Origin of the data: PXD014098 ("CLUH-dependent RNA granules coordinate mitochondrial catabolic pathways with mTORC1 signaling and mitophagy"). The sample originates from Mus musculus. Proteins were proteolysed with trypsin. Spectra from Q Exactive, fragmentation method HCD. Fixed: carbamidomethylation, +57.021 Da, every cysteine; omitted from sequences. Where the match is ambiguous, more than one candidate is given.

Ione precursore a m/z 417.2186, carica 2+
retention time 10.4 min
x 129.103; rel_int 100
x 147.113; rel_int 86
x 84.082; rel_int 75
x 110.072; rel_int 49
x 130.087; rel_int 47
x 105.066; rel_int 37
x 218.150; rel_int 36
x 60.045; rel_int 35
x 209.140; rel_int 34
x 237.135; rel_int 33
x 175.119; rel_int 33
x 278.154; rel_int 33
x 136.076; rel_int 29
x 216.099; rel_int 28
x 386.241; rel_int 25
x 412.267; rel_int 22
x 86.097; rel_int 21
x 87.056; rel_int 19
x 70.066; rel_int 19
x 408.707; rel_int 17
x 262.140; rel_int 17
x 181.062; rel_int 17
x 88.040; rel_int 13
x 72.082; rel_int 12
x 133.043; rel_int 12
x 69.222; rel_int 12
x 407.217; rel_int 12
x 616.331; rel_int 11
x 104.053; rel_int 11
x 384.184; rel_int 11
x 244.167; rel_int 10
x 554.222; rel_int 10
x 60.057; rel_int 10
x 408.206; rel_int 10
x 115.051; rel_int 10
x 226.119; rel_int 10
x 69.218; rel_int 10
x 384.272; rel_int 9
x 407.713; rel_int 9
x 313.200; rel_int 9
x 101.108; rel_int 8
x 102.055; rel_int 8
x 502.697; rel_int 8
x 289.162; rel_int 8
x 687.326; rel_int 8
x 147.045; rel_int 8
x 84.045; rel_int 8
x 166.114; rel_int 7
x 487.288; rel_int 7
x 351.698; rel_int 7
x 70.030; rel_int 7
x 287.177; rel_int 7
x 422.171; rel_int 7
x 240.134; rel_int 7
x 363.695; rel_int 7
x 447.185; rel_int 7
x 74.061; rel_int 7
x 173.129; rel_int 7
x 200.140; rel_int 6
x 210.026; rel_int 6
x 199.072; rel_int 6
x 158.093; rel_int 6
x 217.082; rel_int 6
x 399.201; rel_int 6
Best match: RGVVCDK [90%]
Modified residues: only the fixed ones | Elemental formula: C33H60N12O11S | Intensity explained: 38% | Bond coverage: 4 of 6 | Protein match: Kynureninase (Kynu, Q9CXF0)
What each peak is: 72.082 (immonium V), 84.082 (immonium K-NH3), 88.040 (immonium D), 101.108 (immonium K), 129.103 (y1-H2O), 130.087 (y1-NH3), 133.043 (immonium C(cam)), 147.113 (y1), 262.140 (y2), 313.200 (b3), 384.272 (a4), 408.707 (prec-NH3 2+), 412.267 (b4), 422.171 (y3), 687.326 (b6)